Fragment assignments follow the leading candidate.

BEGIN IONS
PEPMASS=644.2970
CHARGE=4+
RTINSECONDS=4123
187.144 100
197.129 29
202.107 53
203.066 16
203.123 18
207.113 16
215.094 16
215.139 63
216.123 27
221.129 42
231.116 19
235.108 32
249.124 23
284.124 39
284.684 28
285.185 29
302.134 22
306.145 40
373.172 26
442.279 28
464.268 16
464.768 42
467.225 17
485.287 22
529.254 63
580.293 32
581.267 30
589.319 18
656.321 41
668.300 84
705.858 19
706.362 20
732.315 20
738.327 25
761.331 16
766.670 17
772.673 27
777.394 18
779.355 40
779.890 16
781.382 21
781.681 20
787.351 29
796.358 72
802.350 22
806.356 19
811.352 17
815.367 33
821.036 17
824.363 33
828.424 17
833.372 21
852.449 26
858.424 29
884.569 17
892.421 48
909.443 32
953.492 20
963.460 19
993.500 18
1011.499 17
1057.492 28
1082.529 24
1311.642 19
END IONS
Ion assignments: 467.23 (y3), 581.27 (y4), 668.30 (y5), 796.36 (y6), 909.44 (y7), 738.33 (y19+++), 787.35 (y20+++), 821.04 (y21+++), 215.14 (b2), 732.32 (b13++), 833.37 (b15++), 892.42 (y7-NH3), 197.13 (b2-H2O), 824.36 (b15-H2O++), 187.14 (a2), 306.15 (int YAA), 373.17 (int EKD)
Ranking:
1. LTFTEKDGIDYAATTIQSNYER, carrying a calcium ion in place of two protons (+37.947 Da) at an undetermined site [40%]
2. something else [60%]

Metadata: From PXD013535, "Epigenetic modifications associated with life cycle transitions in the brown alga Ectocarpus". The sample material stems from Ectocarpus siliculosus. The digestion used trypsin. These are HCD spectra acquired on Q Exactive HF-X.